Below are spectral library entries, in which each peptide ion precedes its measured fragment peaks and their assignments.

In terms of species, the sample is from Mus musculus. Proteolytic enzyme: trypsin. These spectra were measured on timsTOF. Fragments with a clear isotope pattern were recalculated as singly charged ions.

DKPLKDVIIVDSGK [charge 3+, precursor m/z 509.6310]
110.072 13
120.081 17
129.103 100 y1-H2O
130.087 9 y1-NH3
136.076 16
143.118 9
147.113 15 y1
169.134 9
173.129 11
175.119 8
177.102 8
183.149 15
184.108 6
185.165 8
187.108 5 y2-NH3
197.129 29
199.181 7
204.134 8 y2
209.092 15
211.144 7
226.119 21 b2-H2O
232.075 5
237.135 6
244.130 9 b2
272.172 6
291.167 28 y3
312.193 8
339.238 7 internal KPL
406.194 18 y4
454.266 5 b4
505.261 25 y5
553.337 5 internal PLKDV
618.347 31 y6
631.376 9
731.430 13 y7
787.466 18
881.548 7 a8
909.537 5 b8
945.528 9 y9
1283.760 10 y12
Assignment confidence: 99%

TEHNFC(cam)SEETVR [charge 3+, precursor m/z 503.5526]
110.072 81 immonium H
116.017 28
120.081 78 immonium F
129.103 79
130.087 39
133.043 73 immonium C(cam)
136.076 31
143.118 34
147.113 55
173.129 28 internal TV-CO
175.119 71 y1
183.113 17 internal TV-H2O
186.124 15
189.087 12 internal SE-CO
201.123 14 internal TV
204.134 46
217.082 16 internal SE
221.630 14
244.166 31
252.109 14 internal HN
315.137 12 b5++
323.651 29
368.156 15 b3
375.235 55 y3
482.201 32 b4
486.266 21 y4-H2O
582.299 30
601.273 65 a5
603.263 25
615.310 17 y5-H2O
629.268 41 b5
633.320 42 y5
674.338 15
702.337 45 y6-H2O
720.352 100 y6
745.359 36
802.398 17
965.450 13
1004.555 74
1427.722 25
Assignment confidence: 99%